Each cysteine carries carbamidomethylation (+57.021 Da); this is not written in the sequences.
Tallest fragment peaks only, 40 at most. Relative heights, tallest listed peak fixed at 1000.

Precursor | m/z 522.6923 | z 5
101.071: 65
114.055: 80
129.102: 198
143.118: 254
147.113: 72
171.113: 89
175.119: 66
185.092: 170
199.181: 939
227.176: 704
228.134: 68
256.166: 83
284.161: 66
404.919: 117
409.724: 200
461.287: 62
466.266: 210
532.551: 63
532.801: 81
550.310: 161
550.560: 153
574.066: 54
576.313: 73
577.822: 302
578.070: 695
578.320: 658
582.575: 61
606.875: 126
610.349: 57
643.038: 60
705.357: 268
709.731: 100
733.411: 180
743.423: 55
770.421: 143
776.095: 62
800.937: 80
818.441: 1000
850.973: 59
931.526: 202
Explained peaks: 733.411 [y20+++], 185.092 [b2], 606.875 [y10++], 404.919 [y10+++], 709.731 [y19+++], 256.166 [a3], 114.055 [b1], 800.937 [y14++], 175.119 [y1], 284.161 [b3], 101.071 [imm(Q)], 776.095 [y21+++], 643.038 [y17+++], 743.423 [y13++]
Peptide: [Acetyl]-AAVQAAEVKVDGSEPKLSKNELKR
Estimated confidence: 0.90
Modified residues: acetylation on the N-terminus
Molecular formula: C112H193N33O38
Monoisotopic mass: 2608.4184 Da
Backbone bonds with an ion: 10 of 23
Organism: Homo sapiens
Precursor neutral mass: 2608.425 Da

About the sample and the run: The sample was sourced from Homo sapiens. Proteolysis was carried out with trypsin. Fragmentation mode: HCD.